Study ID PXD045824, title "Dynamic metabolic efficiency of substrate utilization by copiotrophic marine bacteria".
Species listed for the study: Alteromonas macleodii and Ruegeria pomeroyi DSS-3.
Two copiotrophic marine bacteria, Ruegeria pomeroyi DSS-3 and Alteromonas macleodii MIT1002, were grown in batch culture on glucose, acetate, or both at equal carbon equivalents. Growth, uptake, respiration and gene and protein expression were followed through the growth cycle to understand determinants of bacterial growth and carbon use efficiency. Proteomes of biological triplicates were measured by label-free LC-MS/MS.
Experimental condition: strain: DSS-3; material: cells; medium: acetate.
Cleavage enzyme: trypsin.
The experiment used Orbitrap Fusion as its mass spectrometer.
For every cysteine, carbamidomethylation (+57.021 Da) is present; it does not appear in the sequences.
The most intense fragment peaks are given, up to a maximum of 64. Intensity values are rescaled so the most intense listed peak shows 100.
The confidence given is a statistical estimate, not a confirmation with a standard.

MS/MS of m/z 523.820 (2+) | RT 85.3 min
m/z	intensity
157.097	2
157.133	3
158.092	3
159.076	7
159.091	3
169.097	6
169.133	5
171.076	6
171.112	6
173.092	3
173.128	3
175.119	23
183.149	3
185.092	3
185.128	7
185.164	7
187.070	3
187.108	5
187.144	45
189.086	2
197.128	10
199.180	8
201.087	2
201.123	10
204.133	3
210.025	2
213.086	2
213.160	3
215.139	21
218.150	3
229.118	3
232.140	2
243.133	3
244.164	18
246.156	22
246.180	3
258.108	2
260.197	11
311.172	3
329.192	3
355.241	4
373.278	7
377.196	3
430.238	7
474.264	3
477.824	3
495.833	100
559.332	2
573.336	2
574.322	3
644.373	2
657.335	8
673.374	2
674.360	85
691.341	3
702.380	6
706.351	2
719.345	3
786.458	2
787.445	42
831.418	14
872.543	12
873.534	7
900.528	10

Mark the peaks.
| m/z | ion |
|---|---|
| 260.20 | y2 |
| 355.24 | b3 |
| 373.28 | y3 |
| 559.33 | b5 |
| 657.34 | b6-NH3 |
| 674.36 | b6 |
| 787.45 | b7 |
| 900.53 | b8 |

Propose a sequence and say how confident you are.
RVVFGDLIK - 99%

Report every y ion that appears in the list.
y2 and y3.